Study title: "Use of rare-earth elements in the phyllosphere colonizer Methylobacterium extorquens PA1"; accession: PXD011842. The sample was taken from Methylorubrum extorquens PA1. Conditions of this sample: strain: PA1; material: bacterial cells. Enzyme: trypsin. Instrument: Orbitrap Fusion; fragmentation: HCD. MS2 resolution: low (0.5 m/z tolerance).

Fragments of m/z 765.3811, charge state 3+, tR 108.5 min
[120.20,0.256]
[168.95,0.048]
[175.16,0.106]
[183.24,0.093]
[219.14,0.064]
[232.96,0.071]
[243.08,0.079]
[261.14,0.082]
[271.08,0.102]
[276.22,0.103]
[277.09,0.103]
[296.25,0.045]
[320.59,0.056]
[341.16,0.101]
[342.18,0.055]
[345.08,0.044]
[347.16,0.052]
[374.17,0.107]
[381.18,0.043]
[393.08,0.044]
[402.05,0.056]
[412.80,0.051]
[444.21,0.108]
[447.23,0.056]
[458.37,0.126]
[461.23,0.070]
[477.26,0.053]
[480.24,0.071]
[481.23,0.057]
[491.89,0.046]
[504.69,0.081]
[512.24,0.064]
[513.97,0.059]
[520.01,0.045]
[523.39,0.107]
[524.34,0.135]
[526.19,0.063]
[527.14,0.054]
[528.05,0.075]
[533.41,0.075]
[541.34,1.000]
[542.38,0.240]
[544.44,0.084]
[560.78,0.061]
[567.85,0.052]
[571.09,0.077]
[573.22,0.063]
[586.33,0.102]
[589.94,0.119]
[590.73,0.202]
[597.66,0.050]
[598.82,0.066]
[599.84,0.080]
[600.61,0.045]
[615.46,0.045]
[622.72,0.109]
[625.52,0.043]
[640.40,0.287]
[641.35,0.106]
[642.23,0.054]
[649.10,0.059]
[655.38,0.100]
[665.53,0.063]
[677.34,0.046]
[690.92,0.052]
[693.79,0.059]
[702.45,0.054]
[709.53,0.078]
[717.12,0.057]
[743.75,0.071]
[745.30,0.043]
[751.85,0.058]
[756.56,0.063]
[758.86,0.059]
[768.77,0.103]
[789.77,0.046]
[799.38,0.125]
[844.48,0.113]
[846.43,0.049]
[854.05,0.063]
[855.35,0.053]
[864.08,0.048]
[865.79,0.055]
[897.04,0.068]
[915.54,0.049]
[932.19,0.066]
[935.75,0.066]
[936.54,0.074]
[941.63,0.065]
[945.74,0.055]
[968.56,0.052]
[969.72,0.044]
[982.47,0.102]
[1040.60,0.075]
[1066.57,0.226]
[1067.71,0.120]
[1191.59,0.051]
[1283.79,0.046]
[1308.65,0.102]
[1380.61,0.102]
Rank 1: (+43.01)-ALLDAAHEAMLEAFQVPPGDR
Chance of being right: 80%
Competing matches: nothing close
Precursor neutral mass: 2293.121 Da
Peak annotations: {"imm. F": 120.20, "y1": 175.16, "b3": 341.16, "y3": 347.16, "y4": 444.21, "y8^2+": 458.37, "y5-H2O": 523.39, "y5-NH3": 524.34, "y5": 541.34, "y5 isotope": 542.38, "y6": 640.40, "y6 isotope": 641.35, "b8-H2O": 846.43, "y8": 915.54, "b10": 1066.57, "b10 isotope": 1067.71, "b12": 1308.65}